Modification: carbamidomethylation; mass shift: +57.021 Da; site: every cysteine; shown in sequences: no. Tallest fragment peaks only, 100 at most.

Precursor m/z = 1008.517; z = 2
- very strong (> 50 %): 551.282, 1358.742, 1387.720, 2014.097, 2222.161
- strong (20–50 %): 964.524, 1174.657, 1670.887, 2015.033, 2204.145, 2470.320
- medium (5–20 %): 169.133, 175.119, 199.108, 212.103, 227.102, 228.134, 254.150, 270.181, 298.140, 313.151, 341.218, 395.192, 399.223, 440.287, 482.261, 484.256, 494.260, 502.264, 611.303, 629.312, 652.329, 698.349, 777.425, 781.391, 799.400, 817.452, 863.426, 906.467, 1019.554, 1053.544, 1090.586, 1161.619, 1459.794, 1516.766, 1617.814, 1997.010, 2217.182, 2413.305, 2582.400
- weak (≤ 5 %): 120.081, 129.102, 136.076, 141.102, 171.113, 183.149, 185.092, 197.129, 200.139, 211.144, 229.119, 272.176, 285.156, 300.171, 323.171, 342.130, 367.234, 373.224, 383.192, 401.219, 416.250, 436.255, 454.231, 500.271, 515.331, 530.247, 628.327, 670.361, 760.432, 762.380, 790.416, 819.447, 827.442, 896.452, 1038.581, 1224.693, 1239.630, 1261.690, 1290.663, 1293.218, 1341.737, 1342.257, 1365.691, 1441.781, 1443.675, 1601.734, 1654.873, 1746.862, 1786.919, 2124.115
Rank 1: GLVETEPEAALEGFAEVVR
Probability correct: 98%
Close rivals: none in contention
Molecular formula: C89H142N22O31
Monoisotopic mass: 2015.0211 Da
Bond coverage: 12 of 18
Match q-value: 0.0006
Measured neutral mass: 2015.019 Da
Order taken from the database: G1-L2, G13-V18
Interpreted peaks:
- 120.081: imm(F)
- 171.113: b2
- 175.119: y1
- 270.181: b3
- 298.140: int(PEA)
- 399.223: b4
- 482.261: b5-H2O
- 500.271: b5
- 611.303: b6-H2O
- 629.312: b6
- 777.425: y7
- 906.467: y8
- 1019.554: y9
- 1090.586: y10
- 1161.619: y11
- 1290.663: y12
- 1387.720: y13
- 1516.766: y14
- 1617.814: y15
- 1746.862: y16

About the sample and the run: This sample is of Nicotiana benthamiana origin. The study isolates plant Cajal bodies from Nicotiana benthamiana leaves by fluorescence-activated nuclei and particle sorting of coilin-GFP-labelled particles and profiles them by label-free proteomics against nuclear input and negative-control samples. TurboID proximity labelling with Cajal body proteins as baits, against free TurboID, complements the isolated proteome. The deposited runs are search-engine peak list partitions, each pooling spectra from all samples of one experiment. Recorded for this sample: material: leaf nuclear fractions and isolated Cajal bodies; extract: fluorescence-activated sorted nuclei and particles, crosslink reversed; method: label-free, Orbitrap Exploris 480, top20 HCD; pooled peak list. Proteolytic enzyme: trypsin. These are deconvoluted peaks, so an ion of higher charge, the precursor included, can appear at its 1+ m/z.